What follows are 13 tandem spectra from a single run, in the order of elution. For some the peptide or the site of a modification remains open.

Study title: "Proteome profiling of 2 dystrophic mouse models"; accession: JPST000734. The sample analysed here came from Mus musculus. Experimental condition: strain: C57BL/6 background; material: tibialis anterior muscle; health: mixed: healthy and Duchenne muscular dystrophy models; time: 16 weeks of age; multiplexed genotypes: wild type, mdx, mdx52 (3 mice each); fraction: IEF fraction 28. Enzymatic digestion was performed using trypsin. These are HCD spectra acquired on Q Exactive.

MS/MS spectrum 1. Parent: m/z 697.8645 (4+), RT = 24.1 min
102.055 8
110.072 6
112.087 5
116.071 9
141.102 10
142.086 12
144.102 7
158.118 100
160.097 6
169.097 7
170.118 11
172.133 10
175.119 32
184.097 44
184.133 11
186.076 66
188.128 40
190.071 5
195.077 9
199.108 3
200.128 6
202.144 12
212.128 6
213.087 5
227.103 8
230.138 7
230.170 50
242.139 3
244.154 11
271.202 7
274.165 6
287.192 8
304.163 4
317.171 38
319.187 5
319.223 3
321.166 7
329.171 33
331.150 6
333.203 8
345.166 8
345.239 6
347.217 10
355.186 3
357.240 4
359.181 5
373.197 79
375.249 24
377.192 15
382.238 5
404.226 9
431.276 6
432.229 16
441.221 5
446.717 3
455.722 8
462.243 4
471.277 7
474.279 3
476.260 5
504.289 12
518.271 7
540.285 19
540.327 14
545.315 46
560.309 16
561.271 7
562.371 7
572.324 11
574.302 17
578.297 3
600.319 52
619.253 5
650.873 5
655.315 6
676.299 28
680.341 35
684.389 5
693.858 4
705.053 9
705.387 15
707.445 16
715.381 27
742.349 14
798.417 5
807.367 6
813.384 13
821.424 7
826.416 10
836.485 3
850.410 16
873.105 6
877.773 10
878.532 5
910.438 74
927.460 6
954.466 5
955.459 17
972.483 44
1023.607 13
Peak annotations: 175.119: y1, 404.226: y4, 474.279: y7^2+, 545.315: y9^2+, 715.381: y13^2+, 821.424: y15^2+, 705.053: y17^3+, 432.229: b2, 561.271: b3, 676.299: b4, 574.302: b6^2+, 680.341: b8^2+, 850.410: b12^2+, 102.055: imm(E), 112.087: imm(R-NH3), 230.170: intact tag, 705.387: y17^3+ M+1
Candidate: [TMT6plex]-SDEDNK[TMT6plex]PDAGPDAAGK[TMT6plex]ESAAR
Assignment confidence: probable, 90%
Other contenders: none
PTMs: a TMT 6/10/11-plex tag on the N-terminus, a TMT 6/10/11-plex tag on K6 and a TMT 6/10/11-plex tag on K16; Chemical formula: C107[13C]12H193N30[15N]3O43; Matched intensity: 22%; Organism: Mus musculus; Measured neutral mass: 2787.429 Da

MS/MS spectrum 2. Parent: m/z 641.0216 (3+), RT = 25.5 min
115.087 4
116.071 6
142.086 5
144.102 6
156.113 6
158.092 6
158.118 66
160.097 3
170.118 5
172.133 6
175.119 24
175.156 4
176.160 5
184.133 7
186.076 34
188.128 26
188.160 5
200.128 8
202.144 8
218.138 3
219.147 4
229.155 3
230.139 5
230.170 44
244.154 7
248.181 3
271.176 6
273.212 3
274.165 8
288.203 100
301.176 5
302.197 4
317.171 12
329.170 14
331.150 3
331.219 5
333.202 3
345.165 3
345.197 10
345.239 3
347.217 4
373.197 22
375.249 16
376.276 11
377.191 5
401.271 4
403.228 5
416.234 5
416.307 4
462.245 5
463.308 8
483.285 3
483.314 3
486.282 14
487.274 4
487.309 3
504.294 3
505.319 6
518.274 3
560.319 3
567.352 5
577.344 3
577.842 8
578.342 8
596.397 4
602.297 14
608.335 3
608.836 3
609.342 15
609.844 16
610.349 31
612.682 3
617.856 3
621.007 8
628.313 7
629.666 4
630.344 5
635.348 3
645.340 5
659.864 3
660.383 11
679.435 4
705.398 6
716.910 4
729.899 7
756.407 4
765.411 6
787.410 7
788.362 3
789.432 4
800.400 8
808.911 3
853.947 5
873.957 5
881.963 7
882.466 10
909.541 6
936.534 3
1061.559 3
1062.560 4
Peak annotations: 376.276: y1, 505.319: y2, 705.398: y4, 567.352: y6^2+, 660.383: y8^2+, 345.197: b1, 416.234: b2, 487.274: b3, 602.297: b4, 788.362: b6, 608.836: b8^2+, 487.309: y2-H2O, 244.154: y2-H2O^2+, 635.348: prec-NH3^3+, 230.170: intact tag
Candidate: [TMT6plex]-DAADGEAK[TMT6plex]AEEK[TMT6plex]
Assignment confidence: probable, 90%
Other contenders: none
PTMs: a TMT 6/10/11-plex tag on the N-terminus, a TMT 6/10/11-plex tag on K8 and a TMT 6/10/11-plex tag on K12; Chemical formula: C73[13C]12H140N17[15N]3O29; Matched intensity: 15%; Organism: Mus musculus; Measured neutral mass: 1920.043 Da

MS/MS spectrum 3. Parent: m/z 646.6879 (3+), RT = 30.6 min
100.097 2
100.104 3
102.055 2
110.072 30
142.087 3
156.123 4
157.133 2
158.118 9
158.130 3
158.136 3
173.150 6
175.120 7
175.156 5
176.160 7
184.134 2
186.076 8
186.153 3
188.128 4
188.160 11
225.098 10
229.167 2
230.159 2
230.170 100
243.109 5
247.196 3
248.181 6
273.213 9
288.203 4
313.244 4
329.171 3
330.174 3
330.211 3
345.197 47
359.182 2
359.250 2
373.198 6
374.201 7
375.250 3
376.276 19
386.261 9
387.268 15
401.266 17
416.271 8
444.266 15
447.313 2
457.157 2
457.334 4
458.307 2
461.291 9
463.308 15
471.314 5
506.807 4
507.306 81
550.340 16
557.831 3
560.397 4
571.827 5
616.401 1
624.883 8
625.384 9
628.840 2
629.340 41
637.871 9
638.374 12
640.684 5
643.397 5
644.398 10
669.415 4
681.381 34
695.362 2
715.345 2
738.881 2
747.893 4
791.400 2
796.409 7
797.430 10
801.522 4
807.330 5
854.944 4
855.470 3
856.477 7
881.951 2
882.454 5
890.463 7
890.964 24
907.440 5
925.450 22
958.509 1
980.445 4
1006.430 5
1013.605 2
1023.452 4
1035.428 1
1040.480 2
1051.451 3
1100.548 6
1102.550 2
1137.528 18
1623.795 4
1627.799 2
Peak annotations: 376.276: y1, 463.308: y2, 550.340: y3, 681.381: y4, 796.409: y5, 925.450: y6, 1040.480: y7, 1137.528: y8, 747.893: y9^2+, 797.430: y10^2+, 345.197: b1, 444.266: b2, 801.522: b3, 401.266: b3^2+, 1013.605: b5, 507.306: b5^2+, 571.827: b6^2+, 629.340: b7^2+, 359.250: y1-NH3, 907.440: y6-H2O, 1023.452: y7-NH3, 416.271: a2, 640.684: prec-H2O^3+, 457.157: PDED internal, 457.334: VK[TMT6plex] internal, 669.415: VK[TMT6plex]PD internal, 102.055: imm(E), 230.170: intact tag
Candidate: [TMT6plex]-DVK[TMT6plex]PDEDMSSK[TMT6plex]
Assignment confidence: secure, 99%
Other contenders: none
PTMs: a TMT 6/10/11-plex tag on the N-terminus, a TMT 6/10/11-plex tag on K3 and a TMT 6/10/11-plex tag on K11; Chemical formula: C74[13C]12H143N16[15N]3O28S; Matched intensity: 56%; Measured neutral mass: 1937.042 Da

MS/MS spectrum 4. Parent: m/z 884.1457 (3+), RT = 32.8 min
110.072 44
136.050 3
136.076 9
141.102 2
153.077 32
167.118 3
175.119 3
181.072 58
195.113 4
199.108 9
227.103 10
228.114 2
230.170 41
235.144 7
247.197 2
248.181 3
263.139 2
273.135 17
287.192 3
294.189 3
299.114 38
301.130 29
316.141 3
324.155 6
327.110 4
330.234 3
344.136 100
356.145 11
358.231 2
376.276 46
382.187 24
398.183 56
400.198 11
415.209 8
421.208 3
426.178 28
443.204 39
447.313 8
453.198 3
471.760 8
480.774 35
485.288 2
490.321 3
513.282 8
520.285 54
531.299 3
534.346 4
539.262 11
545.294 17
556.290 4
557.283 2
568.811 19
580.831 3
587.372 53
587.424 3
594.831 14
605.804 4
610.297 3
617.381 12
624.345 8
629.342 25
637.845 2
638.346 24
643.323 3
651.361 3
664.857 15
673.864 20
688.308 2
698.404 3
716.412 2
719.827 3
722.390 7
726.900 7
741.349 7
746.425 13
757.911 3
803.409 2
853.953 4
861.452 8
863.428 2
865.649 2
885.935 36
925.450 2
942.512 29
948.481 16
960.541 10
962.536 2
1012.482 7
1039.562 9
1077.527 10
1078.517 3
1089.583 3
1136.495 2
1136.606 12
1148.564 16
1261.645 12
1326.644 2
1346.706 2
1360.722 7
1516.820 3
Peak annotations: none
Candidate: no reliable match
Measured neutral mass: 2649.415 Da

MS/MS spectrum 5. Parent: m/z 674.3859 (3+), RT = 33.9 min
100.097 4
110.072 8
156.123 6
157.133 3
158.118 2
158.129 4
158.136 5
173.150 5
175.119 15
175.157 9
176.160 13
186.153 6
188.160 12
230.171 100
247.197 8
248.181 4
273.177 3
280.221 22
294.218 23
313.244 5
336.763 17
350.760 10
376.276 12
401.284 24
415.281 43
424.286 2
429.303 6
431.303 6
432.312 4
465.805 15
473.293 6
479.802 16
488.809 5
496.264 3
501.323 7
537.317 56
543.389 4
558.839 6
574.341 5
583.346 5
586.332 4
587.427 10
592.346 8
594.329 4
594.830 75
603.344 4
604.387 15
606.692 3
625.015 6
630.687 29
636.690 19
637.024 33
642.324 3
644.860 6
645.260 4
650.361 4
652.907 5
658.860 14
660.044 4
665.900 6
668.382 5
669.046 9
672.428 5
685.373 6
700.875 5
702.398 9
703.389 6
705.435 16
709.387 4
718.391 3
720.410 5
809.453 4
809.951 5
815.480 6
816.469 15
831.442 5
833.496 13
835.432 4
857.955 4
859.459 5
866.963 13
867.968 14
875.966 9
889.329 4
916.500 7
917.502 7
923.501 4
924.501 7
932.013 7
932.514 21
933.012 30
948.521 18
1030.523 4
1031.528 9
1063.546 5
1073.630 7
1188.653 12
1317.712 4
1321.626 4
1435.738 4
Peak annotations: 604.387: y3, 705.435: y4, 833.496: y5, 948.521: y6, 1063.546: y7, 1321.626: y9, 587.427: b1, 294.218: b1^2+, 350.760: b2^2+, 415.281: b3^2+, 479.802: b4^2+, 1073.630: b5, 537.317: b5^2+, 1188.653: b6, 594.830: b6^2+, 658.860: b7^2+, 709.387: b8^2+, 815.480: y5-H2O, 816.469: y5-NH3, 700.875: b8-NH3^2+, 668.382: prec-H2O^3+, 574.341: TK[TMT6plex]D internal, 702.398: DQTK[TMT6plex] internal, 230.171: intact tag
Candidate: [TMT6plex]-K[TMT6plex]LEEDDQTK[TMT6plex]DI
Assignment confidence: secure, 99%
Other contenders: none
PTMs: a TMT 6/10/11-plex tag on the N-terminus, a TMT 6/10/11-plex tag on K1 and a TMT 6/10/11-plex tag on K9; Chemical formula: C79[13C]12H152N17[15N]3O30; Matched intensity: 45%; Organism: Mus musculus; Measured neutral mass: 2020.136 Da

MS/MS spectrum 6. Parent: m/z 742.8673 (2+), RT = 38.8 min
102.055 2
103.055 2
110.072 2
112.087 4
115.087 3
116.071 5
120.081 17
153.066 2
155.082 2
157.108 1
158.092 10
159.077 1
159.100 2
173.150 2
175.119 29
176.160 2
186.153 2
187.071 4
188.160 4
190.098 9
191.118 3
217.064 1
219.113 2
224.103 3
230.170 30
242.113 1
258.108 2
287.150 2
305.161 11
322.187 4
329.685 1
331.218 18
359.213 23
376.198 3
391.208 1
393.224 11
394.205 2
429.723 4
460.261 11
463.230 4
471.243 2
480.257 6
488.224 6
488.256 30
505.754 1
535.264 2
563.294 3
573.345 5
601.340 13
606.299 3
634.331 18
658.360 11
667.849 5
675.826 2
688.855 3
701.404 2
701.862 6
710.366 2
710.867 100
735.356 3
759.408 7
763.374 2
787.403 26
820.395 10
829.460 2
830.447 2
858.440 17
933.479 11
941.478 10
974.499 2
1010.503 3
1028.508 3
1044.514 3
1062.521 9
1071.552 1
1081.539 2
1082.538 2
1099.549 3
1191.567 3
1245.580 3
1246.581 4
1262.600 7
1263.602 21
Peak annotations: 175.119: y1, 322.187: y2, 393.224: y3, 480.257: y4, 359.213: b1, 488.256: b2, 601.340: b3, 658.360: b4, 787.403: b5, 858.440: b6, 157.108: y1-H2O, 158.092: y1-NH3, 305.161: y2-NH3, 376.198: y3-NH3, 463.230: y4-NH3, 563.294: y5-CH4SO, 634.331: y6-CH4SO, 763.374: y7-CH4SO, 820.395: y8-CH4SO, 933.479: y9-CH4SO, 1062.521: y10-CH4SO, 941.478: b7-CH4SO, 1028.508: b8-CH4SO, 1099.549: b9-CH4SO, 331.218: a1, 460.261: a2, 573.345: a3, 759.408: a5, 830.447: a6, 710.867: prec-CH4SO^2+, 258.108: GEA internal, 102.055: imm(E), 112.087: imm(R-NH3), 120.081: imm(F), 230.170: intact tag
Candidate: [TMT6plex]-EELGEAM[Oxidation]SAFR
Assignment confidence: secure, 99%
Other contenders: none
PTMs: a TMT 6/10/11-plex tag on the N-terminus and oxidation on M7; Chemical formula: C60[13C]4H102N15[15N]O22S; Matched intensity: 75%; Organism: Mus musculus; Measured neutral mass: 1483.720 Da

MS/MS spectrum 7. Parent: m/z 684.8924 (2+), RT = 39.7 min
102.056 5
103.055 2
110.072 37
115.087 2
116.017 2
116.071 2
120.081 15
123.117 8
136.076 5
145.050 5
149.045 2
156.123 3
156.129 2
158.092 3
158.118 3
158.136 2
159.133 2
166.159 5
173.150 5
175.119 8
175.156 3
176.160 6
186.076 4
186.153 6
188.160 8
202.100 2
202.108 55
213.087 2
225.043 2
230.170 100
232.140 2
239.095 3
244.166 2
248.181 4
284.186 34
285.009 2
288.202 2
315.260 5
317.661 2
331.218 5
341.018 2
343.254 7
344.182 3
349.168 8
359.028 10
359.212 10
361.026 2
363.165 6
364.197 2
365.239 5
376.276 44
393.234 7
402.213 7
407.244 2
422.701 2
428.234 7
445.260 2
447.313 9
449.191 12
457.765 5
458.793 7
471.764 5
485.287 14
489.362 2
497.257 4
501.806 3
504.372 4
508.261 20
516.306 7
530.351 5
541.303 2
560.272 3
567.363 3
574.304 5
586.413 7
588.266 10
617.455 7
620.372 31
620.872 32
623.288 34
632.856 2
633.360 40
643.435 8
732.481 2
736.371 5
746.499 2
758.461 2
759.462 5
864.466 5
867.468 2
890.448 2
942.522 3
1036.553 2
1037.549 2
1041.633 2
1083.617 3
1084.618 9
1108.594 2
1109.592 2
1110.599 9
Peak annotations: none
Candidate: not identified
Measured neutral mass: 1367.770 Da

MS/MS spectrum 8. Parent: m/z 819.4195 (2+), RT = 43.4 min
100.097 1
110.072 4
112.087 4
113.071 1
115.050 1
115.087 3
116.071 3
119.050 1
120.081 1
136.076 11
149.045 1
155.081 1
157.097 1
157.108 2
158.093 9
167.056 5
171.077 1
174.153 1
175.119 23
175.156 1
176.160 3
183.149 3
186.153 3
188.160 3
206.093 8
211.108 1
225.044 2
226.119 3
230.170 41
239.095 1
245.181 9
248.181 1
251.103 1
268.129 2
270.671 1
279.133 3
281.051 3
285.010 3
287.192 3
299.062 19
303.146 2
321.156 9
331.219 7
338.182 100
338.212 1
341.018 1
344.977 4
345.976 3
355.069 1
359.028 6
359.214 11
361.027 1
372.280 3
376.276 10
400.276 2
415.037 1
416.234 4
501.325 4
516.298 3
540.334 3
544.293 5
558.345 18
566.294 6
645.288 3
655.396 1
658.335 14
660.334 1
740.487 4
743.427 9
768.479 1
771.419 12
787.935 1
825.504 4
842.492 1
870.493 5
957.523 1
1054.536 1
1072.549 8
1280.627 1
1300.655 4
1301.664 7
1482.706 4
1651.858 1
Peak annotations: 175.119: y1, 338.182: y2, 566.294: y4, 359.214: b1, 416.234: b2, 544.293: b3, 658.335: b4, 771.419: b5, 870.493: b6, 957.523: b7, 1072.549: b8, 1300.655: b10, 157.108: y1-H2O, 158.093: y1-NH3, 321.156: y2-NH3, 1054.536: b8-H2O, 331.219: a1, 516.298: a3, 743.427: a5, 842.492: a6, 112.087: imm(R-NH3), 136.076: imm(Y), 230.170: intact tag
Candidate: [TMT6plex]-EGQNLVSDIDYR
Assignment confidence: secure, 99%
Other contenders: none
PTMs: a TMT 6/10/11-plex tag on the N-terminus; Chemical formula: C67[13C]4H113N18[15N]O25; Matched intensity: 61%; Organism: Mus musculus; Measured neutral mass: 1636.824 Da

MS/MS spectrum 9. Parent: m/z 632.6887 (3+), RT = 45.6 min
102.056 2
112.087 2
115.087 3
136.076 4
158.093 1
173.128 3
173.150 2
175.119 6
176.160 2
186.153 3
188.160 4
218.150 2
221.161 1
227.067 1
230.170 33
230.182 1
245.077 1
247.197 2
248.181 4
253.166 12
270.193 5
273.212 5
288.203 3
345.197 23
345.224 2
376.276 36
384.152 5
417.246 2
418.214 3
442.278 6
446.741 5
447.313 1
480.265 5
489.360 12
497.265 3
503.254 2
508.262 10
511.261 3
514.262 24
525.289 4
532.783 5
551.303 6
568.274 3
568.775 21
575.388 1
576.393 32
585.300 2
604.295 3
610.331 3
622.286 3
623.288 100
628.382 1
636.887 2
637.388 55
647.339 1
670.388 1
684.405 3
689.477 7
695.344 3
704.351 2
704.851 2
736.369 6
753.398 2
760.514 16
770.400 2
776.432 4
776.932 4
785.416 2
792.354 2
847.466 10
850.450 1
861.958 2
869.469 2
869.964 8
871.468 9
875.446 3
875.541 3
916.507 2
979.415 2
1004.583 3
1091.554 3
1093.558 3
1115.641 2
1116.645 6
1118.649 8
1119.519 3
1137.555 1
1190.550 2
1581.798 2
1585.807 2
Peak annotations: 376.276: y1, 489.360: y2, 576.393: y3, 689.477: y4, 760.514: y5, 875.541: y6, 1004.583: y7, 637.388: y9^2+, 776.432: y11^2+, 345.197: b1, 508.262: b2, 623.288: b3, 736.369: b4, 446.741: b5^2+, 511.261: b6^2+, 568.775: b7^2+, 604.295: b8^2+, 704.351: b10^2+, 628.382: y9-H2O^2+, 875.446: b5-NH3, 1119.519: b7-NH3, 1190.550: b8-NH3, 695.344: b10-H2O^2+, 480.265: a2, 227.067: ED-H2O internal, 245.077: ED internal, 270.193: LR internal, 514.262: DLRE internal, 102.056: imm(E), 112.087: imm(R-NH3), 136.076: imm(Y), 230.170: intact tag, 704.851: b10^2+ M+1, 776.932: y11^2+ M+1
Candidate: [TMT6plex]-DYDLREDAISIK[TMT6plex]
Assignment confidence: secure, 99%
Other contenders: none
PTMs: a TMT 6/10/11-plex tag on the N-terminus and a TMT 6/10/11-plex tag on K12; Chemical formula: C78[13C]8H140N18[15N]2O27; Matched intensity: 71%; Organism: Mus musculus; Measured neutral mass: 1895.044 Da

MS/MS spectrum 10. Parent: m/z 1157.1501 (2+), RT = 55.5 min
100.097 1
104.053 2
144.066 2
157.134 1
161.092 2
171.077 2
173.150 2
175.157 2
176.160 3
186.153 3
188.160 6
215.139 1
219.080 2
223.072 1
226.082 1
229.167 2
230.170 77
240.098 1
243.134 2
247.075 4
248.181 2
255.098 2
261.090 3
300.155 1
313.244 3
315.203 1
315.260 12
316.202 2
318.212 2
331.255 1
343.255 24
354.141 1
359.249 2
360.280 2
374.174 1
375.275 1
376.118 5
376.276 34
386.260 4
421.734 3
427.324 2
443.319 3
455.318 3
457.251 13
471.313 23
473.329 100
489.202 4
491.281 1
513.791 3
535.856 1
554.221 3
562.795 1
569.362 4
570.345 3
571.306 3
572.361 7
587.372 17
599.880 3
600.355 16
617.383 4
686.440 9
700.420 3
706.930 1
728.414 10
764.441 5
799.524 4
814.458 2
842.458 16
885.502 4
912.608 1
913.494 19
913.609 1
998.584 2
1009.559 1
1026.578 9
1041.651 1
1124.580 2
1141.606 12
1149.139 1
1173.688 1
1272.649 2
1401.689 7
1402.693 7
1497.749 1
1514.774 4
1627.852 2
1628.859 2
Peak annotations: 376.276: y1, 473.329: y2, 587.372: y3, 686.440: y4, 799.524: y5, 912.608: y6, 1041.651: y7, 343.255: b1, 471.313: b2, 600.355: b3, 728.414: b4, 842.458: b5, 913.494: b6, 1026.578: b7, 1141.606: b8, 1272.649: b9, 1401.689: b10, 1514.774: b11, 1627.852: b12, 359.249: y1-NH3, 455.318: y2-H2O, 569.362: y3-H2O, 570.345: y3-NH3, 1009.559: b7-NH3, 1124.580: b8-NH3, 1497.749: b11-NH3, 315.260: a1, 443.319: a2, 572.361: a3, 700.420: a4, 814.458: a5, 885.502: a6, 998.584: a7, 215.139: EI-CO internal, 219.080: DM-CO internal, 243.134: EI internal, 247.075: DM internal, 261.090: ME internal, 300.155: AID internal, 374.174: MEI internal, 376.118: DME internal, 489.202: IDME internal, 104.053: imm(M), 230.170: intact tag, 913.609: y6 M+1, 1402.693: b10 M+1, 1628.859: b12 M+1
Candidate: [TMT6plex]-LQEQNAIDMEIIVNPK[TMT6plex]
Assignment confidence: secure, 99%
Other contenders: none
PTMs: a TMT 6/10/11-plex tag on the N-terminus and a TMT 6/10/11-plex tag on K16; Chemical formula: C96[13C]8H175N23[15N]2O31S; Matched intensity: 83%; Organism: Mus musculus; Measured neutral mass: 2312.286 Da

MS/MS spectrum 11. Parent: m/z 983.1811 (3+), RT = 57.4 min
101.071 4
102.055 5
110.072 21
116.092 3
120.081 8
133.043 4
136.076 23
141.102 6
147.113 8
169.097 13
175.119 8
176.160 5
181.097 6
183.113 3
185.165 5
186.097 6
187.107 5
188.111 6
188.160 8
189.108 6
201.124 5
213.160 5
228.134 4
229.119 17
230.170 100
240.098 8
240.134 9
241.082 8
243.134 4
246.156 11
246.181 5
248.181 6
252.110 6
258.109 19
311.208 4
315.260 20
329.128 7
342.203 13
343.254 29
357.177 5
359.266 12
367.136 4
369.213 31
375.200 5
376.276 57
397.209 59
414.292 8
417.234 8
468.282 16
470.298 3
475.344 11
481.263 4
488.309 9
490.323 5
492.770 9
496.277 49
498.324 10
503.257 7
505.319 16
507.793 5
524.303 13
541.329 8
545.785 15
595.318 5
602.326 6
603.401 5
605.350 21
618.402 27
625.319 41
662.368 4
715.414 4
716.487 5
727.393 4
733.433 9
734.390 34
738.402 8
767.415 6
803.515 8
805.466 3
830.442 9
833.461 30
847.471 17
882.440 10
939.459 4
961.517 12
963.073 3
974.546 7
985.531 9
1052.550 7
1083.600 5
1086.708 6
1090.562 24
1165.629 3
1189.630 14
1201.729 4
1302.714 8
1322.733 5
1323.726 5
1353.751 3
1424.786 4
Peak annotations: 376.276: y1, 505.319: y2, 618.402: y3, 733.433: y4, 847.471: y5, 492.770: y6^2+, 1083.600: y7, 1322.733: y10, 343.254: b1, 490.323: b2, 605.350: b3, 734.390: b4, 833.461: b5, 961.517: b6, 1090.562: b7, 1189.630: b8, 1302.714: b9, 715.414: y4-H2O, 830.442: y5-NH3, 315.260: a1, 805.466: a5, 240.134: PAA internal, 329.128: C[Carbamidomethyl]PA internal, 342.203: EVI internal, 357.177: EVQ internal, 367.136: HND internal, 101.071: imm(Q), 102.055: imm(E), 110.072: imm(H), 120.081: imm(F), 133.043: imm(C(cam)), 136.076: imm(Y), 230.170: intact tag, 1323.726: y10 M+1
Candidate: [TMT6plex]-LFDEVQEVIYC[Carbamidomethyl]PAAVHNDLEK[TMT6plex]
Assignment confidence: secure, 99%
Other contenders: none
PTMs: a TMT 6/10/11-plex tag on the N-terminus, carbamidomethylation on C11 and a TMT 6/10/11-plex tag on K21; Chemical formula: C127[13C]8H209N29[15N]2O40S; Matched intensity: 48%; Organism: Mus musculus; Measured neutral mass: 2946.521 Da

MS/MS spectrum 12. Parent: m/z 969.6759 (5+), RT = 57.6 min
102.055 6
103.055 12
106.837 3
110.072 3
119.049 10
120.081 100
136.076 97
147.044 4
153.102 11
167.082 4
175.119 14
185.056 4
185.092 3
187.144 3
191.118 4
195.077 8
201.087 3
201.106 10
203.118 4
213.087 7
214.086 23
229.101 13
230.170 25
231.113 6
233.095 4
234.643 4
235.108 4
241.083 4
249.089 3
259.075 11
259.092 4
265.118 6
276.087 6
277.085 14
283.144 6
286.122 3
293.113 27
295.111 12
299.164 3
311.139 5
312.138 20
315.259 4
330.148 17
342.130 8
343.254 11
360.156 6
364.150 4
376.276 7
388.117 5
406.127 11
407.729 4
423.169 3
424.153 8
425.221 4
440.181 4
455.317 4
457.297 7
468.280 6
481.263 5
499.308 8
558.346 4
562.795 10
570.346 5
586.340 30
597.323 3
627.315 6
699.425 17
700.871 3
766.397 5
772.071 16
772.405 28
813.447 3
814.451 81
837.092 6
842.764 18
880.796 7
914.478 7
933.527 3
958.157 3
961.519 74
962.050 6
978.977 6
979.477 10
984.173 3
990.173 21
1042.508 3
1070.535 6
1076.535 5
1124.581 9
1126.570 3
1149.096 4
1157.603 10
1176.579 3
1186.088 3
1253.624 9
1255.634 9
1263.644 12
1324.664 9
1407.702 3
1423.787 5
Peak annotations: 175.119: y1, 468.280: y3, 234.643: y3^2+, 597.323: y4, 299.164: y4^2+, 700.871: y11^2+, 978.977: y16^2+, 1157.603: y17^2+, 772.071: y17^3+, 1263.644: y19^2+, 842.764: y19^3+, 343.254: b1, 457.297: b2, 586.340: b3, 699.425: b4, 814.451: b5, 961.519: b6, 1124.581: b7, 1253.624: b8, 1324.664: b9, 1042.508: y8-NH3, 1149.096: y17-NH3^2+, 315.259: a1, 558.346: a3, 933.527: a6, 185.092: PD-CO internal, 201.087: EA internal, 213.087: PD internal, 235.108: SF internal, 241.083: EE-H2O internal, 249.089: M[Oxidation]T internal, 259.092: EE internal, 265.118: YE-CO internal, 283.144: FY-CO internal, 293.113: YE internal, 311.139: FY internal, 364.150: YEA internal, 440.181: FYE internal, 455.317: K[TMT6plex]P internal, 570.346: PDK[TMT6plex] internal, 102.055: imm(E), 110.072: imm(H), 120.081: imm(F), 136.076: imm(Y), 230.170: intact tag, 772.405: y17^3+ M+1, 979.477: y16^2+ M+1
Candidate: [TMT6plex]-LNEIDFYEAFMEEPM[Oxidation]TIPDK[TMT6plex]PNSEEEIVSFVEEHRR
Assignment confidence: uncertain, 45%
Other contenders: [TMT6plex]-LNEIDFYEAFM[Oxidation]EEPMTIPDK[TMT6plex]PNSEEEIVSFVEEHRR, uncertain, 40%
Organism: Mus musculus; Measured neutral mass: 4843.343 Da

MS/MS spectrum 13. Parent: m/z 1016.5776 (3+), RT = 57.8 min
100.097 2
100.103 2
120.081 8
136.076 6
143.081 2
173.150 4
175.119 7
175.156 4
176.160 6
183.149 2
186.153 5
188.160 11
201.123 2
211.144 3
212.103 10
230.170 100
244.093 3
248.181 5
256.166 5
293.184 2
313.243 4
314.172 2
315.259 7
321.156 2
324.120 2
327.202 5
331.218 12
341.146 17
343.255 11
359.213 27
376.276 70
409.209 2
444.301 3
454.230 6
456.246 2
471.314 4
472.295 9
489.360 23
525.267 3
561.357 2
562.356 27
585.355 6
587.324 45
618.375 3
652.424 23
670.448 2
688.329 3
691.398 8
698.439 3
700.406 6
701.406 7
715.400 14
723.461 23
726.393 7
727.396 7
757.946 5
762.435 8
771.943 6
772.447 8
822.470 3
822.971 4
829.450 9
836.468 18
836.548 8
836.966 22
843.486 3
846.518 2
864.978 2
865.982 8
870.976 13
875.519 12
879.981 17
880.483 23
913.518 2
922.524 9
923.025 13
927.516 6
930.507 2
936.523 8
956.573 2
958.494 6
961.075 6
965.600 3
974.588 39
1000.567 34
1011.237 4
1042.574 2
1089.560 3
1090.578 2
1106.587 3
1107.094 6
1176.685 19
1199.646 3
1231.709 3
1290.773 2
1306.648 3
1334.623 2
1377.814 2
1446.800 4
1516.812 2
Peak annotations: 376.276: y1, 489.360: y2, 652.424: y3, 723.461: y4, 836.548: y5, 1176.685: y8, 359.213: b1, 472.295: b2, 587.324: b3, 700.406: b4, 829.450: b5, 958.494: b6, 715.400: b8^2+, 771.943: b9^2+, 836.468: b10^2+, 879.981: b11^2+, 936.523: b12^2+, 1106.587: b15^2+, 870.976: b11-H2O^2+, 927.516: b12-H2O^2+, 331.218: a1, 444.301: a2, 314.172: EIA internal, 341.146: PNE internal, 454.230: LPNE internal, 525.267: PNEIA internal, 688.329: PNEIAY internal, 136.076: imm(Y), 230.170: intact tag, 772.447: b9^2+ M+1, 836.966: b10^2+ M+1, 880.483: b11^2+ M+1, 1107.094: b15^2+ M+1
Candidate: [TMT6plex]-ELDLEENK[TMT6plex]LESLPNEIAYLK[TMT6plex]
Assignment confidence: secure, 99%
Other contenders: none
PTMs: a TMT 6/10/11-plex tag on the N-terminus, a TMT 6/10/11-plex tag on K8 and a TMT 6/10/11-plex tag on K20; Chemical formula: C129[13C]12H230N27[15N]3O43; Matched intensity: 59%; Organism: Mus musculus; Measured neutral mass: 3046.711 Da